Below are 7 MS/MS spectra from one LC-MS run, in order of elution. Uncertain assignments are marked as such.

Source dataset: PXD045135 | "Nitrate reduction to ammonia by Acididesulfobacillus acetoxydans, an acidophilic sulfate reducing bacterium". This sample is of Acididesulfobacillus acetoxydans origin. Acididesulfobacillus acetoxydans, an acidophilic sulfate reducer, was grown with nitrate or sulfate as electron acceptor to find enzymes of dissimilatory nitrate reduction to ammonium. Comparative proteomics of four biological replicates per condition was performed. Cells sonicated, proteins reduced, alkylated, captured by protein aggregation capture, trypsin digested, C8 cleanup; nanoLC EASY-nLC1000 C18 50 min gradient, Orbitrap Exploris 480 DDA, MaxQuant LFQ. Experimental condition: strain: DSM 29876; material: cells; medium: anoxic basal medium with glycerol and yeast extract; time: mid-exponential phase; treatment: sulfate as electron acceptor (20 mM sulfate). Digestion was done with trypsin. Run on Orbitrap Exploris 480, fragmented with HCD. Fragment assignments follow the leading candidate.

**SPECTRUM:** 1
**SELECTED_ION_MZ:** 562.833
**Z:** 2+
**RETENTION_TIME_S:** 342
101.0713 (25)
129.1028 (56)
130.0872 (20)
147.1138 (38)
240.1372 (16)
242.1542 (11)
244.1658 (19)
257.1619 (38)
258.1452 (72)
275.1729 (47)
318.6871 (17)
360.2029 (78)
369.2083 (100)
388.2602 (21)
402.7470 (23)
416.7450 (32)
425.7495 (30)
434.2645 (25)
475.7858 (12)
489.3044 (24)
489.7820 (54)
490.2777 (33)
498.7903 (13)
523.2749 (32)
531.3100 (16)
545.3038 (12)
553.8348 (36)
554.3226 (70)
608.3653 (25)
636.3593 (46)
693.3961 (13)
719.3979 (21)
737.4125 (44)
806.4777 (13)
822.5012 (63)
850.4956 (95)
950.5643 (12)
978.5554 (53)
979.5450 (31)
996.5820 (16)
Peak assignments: 101.0713 -> Q immonium, 129.1028 -> y1-H2O, 130.0872 -> y1-NH3, 147.1138 -> y1, 257.1619 -> y2-H2O, 258.1452 -> y2-NH3, 275.1729 -> y2, 318.6871 -> b5^2, 360.2029 -> b6-H2O^2, 369.2083 -> b6^2, 388.2602 -> y3, 416.7450 -> b7-H2O^2, 425.7495 -> b7^2, 475.7858 -> y8-H2O^2, 489.3044 -> y4, 489.7820 -> b8^2, 523.2749 -> b4, 553.8348 -> precursor-H2O^2, 554.3226 -> precursor-NH3^2, 608.3653 -> a5, 636.3593 -> b5, 719.3979 -> b6-H2O, 737.4125 -> b6, 822.5012 -> y7-H2O, 850.4956 -> b7, 950.5643 -> y8-H2O, 978.5554 -> b8
Proposed peptide: RQTHLTIQK, probability 0.99
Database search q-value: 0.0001
From protein: Leucine--tRNA ligase (leuS, A0A8S0VVF4)
Precursor neutral mass: 1123.651 Da

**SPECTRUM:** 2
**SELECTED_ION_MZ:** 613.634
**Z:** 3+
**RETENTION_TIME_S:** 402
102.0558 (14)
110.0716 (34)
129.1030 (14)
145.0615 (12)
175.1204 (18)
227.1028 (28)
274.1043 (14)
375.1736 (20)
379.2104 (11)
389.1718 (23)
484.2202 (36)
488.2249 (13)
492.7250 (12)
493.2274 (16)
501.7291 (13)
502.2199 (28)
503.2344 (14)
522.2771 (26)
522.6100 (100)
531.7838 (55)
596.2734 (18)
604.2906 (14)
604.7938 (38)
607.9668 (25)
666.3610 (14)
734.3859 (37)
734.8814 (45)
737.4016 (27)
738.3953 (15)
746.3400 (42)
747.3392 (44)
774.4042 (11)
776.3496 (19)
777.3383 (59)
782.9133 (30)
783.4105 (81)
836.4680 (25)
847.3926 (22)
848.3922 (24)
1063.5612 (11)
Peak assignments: 102.0558 -> E immonium, 110.0716 -> H immonium, 175.1204 -> y1, 389.1718 -> b7^2, 502.2199 -> b9^2, 531.7838 -> y9^2, 607.9668 -> precursor-NH3^3, 666.3610 -> y5, 737.4016 -> y6, 777.3383 -> b7, 836.4680 -> y7
Proposed peptide: (-17.03)-QADREGHPEVAEAYKR, probability 0.90
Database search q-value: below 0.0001
From protein: Ferritin- like diiron domain protein (DEACI_0288, A0A8S0WDX7)
Precursor neutral mass: 1837.880 Da

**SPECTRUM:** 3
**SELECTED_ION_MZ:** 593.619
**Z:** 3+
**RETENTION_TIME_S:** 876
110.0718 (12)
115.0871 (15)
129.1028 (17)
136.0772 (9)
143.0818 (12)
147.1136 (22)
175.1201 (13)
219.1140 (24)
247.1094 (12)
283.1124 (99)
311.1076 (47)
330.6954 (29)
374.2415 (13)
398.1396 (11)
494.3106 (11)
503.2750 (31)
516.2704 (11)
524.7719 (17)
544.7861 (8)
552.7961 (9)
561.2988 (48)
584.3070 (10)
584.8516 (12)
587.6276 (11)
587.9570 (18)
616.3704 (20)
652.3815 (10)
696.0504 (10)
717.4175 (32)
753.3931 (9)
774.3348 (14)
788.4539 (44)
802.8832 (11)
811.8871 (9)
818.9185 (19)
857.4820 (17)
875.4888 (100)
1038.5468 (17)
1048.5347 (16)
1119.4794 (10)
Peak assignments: 175.1201 -> y1, 330.6954 -> y5^2, 802.8832 -> b14^2, 1119.4794 -> b10
Proposed peptide: SANERTDVMDEVTRR, probability 0.60
Precursor neutral mass: 1777.835 Da
Probably mixed in: M(+15.99)YSATLEQVK/2 at m/z 593.30, with 147.1136 -> y1, 311.1076 -> b2, 374.2415 -> y3, 398.1396 -> b3, 616.3704 -> y5, 717.4175 -> y6, 788.4539 -> y7, 875.4888 -> y8, 1038.5468 -> y9

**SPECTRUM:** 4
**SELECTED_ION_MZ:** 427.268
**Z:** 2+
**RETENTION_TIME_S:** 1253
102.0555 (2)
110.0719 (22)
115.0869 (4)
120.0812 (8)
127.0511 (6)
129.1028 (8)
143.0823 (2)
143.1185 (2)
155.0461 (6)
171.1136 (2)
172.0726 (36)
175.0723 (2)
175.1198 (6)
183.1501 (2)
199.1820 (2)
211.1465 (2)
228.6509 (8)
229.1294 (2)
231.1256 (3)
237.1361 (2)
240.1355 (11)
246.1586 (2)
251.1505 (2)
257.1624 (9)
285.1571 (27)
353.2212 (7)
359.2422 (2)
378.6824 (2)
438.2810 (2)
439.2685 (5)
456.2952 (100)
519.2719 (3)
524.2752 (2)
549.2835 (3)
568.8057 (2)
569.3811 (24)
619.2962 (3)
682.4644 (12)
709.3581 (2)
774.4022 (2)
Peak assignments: 155.0461 -> b2-NH3, 172.0726 -> b2, 175.1198 -> y1, 183.1501 -> int. LP-CO, 211.1465 -> int. LP, 228.6509 -> y4^2, 229.1294 -> y2-NH3, 246.1586 -> y2, 257.1624 -> a3, 285.1571 -> b3, 359.2422 -> y3, 438.2810 -> y4-H2O, 439.2685 -> y4-NH3, 456.2952 -> y4, 569.3811 -> y5, 682.4644 -> y6
Proposed peptide: GNLLPIAR, probability 0.99
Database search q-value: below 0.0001
From protein: Glucose-6-phosphate isomerase (pgi, A0A8S0XBH7)
Precursor neutral mass: 852.521 Da

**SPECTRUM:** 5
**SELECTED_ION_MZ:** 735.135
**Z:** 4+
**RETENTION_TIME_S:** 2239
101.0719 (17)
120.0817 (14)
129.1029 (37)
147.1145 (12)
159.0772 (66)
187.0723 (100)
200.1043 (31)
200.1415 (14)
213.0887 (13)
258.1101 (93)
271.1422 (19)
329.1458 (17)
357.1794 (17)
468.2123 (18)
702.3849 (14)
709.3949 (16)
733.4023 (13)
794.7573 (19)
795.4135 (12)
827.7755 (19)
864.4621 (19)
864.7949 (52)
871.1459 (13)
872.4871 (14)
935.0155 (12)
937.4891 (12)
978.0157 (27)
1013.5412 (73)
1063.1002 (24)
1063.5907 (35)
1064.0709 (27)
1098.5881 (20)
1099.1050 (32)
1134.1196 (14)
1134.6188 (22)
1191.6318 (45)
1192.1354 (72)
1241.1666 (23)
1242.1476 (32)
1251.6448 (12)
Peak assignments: 101.0719 -> Q immonium, 120.0817 -> F immonium, 129.1029 -> y1-H2O, 147.1145 -> y1, 159.0772 -> a2, 187.0723 -> b2, 200.1043 -> int. AQ, 258.1101 -> b3, 271.1422 -> int. AAQ, 329.1458 -> b4, 357.1794 -> int. VDAA, 702.3849 -> y5, 794.7573 -> y21^3, 827.7755 -> y22^3, 872.4871 -> y7, 978.0157 -> y16^2, 1013.5412 -> y17^2, 1098.5881 -> y19^2, 1134.1196 -> y20^2, 1134.6188 -> y20^2 isotope, 1191.6318 -> y21^2, 1192.1354 -> y21^2 isotope, 1241.1666 -> y22^2, 1251.6448 -> y10
Proposed peptide: DAAAQVDAAVASFVNKKYTDAVTYYKK, probability 0.99
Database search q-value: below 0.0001
From protein: Tetratricopeptide repeat (DEACI_0240, A0A8S0WKU4)
Precursor neutral mass: 2936.511 Da

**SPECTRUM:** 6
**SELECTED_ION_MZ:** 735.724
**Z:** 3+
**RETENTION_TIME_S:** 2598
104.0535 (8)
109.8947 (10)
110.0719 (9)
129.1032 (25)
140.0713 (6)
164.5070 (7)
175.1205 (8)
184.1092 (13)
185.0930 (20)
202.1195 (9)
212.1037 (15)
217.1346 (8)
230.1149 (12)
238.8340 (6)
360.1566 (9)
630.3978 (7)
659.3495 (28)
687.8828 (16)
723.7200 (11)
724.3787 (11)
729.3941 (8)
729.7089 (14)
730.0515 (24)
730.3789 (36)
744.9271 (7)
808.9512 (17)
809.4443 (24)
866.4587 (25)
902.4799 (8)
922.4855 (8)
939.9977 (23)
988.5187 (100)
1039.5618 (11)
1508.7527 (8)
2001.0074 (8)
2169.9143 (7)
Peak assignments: 175.1205 -> y1, 202.1195 -> a2, 212.1037 -> b2-H2O, 230.1149 -> b2, 360.1566 -> int. PFD, 630.3978 -> y5, 659.3495 -> y16^3, 687.8828 -> y11^2, 729.7089 -> precursor-H2O^3, 730.0515 -> precursor-NH3^3, 808.9512 -> y13^2, 866.4587 -> y14^2, 939.9977 -> y15^2, 988.5187 -> y16^2
Proposed peptide: QTPFDEIWRSSEVLQTLR, probability 0.90
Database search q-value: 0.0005
From protein: Coenzyme PQQ synthesis protein E (DEACI_2421, A0A8S0VXB5)
Precursor neutral mass: 2204.150 Da

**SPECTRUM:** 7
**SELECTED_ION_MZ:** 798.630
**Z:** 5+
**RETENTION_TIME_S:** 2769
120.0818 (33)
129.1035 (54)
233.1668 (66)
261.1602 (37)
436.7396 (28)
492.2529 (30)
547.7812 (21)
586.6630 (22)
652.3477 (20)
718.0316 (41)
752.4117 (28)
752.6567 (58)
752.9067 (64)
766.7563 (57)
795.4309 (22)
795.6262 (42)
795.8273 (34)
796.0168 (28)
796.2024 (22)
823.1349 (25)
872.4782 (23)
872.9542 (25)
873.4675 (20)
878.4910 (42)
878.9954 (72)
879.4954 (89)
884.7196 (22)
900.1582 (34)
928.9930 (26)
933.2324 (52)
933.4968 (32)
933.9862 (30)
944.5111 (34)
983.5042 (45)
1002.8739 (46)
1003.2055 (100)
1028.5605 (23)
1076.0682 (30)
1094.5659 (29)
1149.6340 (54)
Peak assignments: 120.0818 -> F immonium, 129.1035 -> y1-H2O, 233.1668 -> a2, 261.1602 -> b2, 492.2529 -> b8^2, 547.7812 -> y9^2, 933.9862 -> y15-H2O^2, 983.5042 -> b8, 1002.8739 -> y26^3, 1003.2055 -> y26^3 isotope, 1094.5659 -> y9
Proposed peptide: FILEHNTQPNVDDKLVAGLKEEIYKPFALFEENK, probability 0.60
Precursor neutral mass: 3988.114 Da